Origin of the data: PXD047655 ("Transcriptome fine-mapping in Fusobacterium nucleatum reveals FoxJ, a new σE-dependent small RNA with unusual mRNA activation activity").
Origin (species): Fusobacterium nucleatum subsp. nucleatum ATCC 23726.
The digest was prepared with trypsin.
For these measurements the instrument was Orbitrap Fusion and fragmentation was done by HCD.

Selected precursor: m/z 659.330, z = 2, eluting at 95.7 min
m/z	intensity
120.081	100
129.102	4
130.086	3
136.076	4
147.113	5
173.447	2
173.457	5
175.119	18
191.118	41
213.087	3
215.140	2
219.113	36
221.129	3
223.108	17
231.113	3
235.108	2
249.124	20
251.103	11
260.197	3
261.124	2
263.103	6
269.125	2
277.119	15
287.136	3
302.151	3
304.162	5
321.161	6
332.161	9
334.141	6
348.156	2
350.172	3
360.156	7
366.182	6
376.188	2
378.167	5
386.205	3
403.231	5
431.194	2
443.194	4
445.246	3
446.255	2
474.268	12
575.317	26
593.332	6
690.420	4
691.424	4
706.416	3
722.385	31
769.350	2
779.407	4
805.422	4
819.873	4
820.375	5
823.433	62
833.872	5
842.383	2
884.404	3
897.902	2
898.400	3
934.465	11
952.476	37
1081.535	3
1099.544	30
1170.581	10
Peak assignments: 175.119 y1; 304.162 y2; 403.231 y3; 474.268 y4; 575.317 y5; 722.385 y6; 823.433 y7; 952.476 y8; 1099.544 y9; 1170.581 y10; 219.113 b2; 366.182 b3; 287.136 y2-NH3; 386.205 y3-NH3; 805.422 y7-H2O; 934.465 y8-H2O; 1081.535 y9-H2O; 191.118 a2; 221.129 int(TF-CO); 231.113 int(TF-H2O); 249.124 int(TF); 277.119 int(FE); 332.161 int(TFT-H2O); 348.156 int(AFE); 350.172 int(TFT); 360.156 int(FET-H2O); 378.167 int(FET); 120.081 imm(F)
Interpretation: FAFETFTAVER (confidence 99%)
PTMs: none | Formula: C62H88N14O18 | Explained intensity: 78% | Source protein: Leucine-rich repeat domain-containing protein (HMPREF0397_0753, D5RC18) | Taxon: Fusobacterium nucleatum | Neutral mass: 1316.645 Da | Stretches of unproven order: none